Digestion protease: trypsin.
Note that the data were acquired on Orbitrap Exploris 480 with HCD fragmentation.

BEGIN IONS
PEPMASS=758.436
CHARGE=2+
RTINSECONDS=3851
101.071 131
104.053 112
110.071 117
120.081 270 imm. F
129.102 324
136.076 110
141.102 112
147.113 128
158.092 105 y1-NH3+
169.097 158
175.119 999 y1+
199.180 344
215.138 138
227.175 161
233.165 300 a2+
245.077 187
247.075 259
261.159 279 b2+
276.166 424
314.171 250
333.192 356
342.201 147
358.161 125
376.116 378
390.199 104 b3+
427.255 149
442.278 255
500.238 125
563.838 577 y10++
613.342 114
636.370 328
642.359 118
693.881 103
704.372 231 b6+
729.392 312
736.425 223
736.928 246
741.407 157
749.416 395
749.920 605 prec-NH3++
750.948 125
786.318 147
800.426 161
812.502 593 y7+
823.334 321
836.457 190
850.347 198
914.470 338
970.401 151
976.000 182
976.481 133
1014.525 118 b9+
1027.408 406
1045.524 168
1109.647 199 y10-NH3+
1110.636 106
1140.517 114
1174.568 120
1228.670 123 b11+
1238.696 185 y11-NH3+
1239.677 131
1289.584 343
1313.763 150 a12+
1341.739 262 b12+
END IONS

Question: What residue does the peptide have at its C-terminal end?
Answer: The residue is arginine (R).

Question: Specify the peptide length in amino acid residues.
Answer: It contains 13 residues.

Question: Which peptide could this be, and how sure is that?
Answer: IFESARPVNITLR (99%)

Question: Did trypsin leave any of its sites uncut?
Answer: No, none.

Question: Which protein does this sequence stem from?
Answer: Fibrobacter succinogenes major paralogous domain-containing protein (DWZ95_08185, A0A415NAK1, Bacteroides intestinalis), residues 217 to 229; it is shared, with other genes numbering 1.

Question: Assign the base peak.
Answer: m/z: 175.119 | Ion: y1+ | Description: the last residue (R), charge 1+